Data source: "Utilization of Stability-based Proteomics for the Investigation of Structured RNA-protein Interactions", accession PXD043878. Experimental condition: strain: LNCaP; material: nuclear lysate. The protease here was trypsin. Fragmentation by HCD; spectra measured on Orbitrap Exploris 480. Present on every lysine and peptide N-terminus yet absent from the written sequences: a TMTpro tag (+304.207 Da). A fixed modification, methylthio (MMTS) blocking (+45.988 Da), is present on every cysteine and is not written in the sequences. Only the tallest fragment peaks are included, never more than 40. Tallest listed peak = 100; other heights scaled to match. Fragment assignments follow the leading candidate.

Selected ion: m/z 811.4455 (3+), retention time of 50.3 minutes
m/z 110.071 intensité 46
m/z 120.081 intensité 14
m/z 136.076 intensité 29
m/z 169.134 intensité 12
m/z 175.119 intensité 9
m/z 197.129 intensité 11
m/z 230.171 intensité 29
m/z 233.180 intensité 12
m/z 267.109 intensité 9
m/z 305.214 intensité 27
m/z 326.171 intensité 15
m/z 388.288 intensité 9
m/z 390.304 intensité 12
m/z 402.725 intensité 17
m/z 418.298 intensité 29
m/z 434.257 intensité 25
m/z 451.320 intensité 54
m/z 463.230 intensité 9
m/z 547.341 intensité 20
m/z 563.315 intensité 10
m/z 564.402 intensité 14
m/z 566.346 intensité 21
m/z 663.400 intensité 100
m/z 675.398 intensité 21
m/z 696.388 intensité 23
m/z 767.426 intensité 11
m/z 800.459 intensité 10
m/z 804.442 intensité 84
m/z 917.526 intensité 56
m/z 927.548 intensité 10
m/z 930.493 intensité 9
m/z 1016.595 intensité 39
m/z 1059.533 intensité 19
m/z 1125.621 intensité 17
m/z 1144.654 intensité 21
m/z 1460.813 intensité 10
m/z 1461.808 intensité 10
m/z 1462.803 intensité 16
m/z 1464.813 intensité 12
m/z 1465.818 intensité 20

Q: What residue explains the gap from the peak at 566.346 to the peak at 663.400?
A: A difference of 97.054 is observed; it matches proline (P), residue mass 97.053.

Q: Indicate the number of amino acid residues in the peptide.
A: 15 residues long.

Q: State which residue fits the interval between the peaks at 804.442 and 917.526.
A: The two peaks differ by 113.084; this matches leucine or isoleucine (L/I), residue mass 113.084.

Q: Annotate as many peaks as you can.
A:
mz,ion
110.071,imm H
136.076,imm Y
169.134,int PV-CO
197.129,int PV
267.109,int EH
305.214,intact tag
326.171,int PVE
434.257,b1
451.320,y1
463.230,int PVEH
547.341,b2
563.315,y7++
566.346,y2
663.400,y3
675.398,b3
800.459,y4
804.442,b4
917.526,b5
1016.595,b6
1125.621,y7
1144.654,b7

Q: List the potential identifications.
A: ELQELVQYPVEHPDK
Conf.: 99%

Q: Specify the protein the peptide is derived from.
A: Transitional endoplasmic reticulum ATPase (VCP, P55072), residues 488 to 502.

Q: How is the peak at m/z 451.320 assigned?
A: The signal at m/z 451.320 corresponds to y1, namely the last residue (K), charge 1+.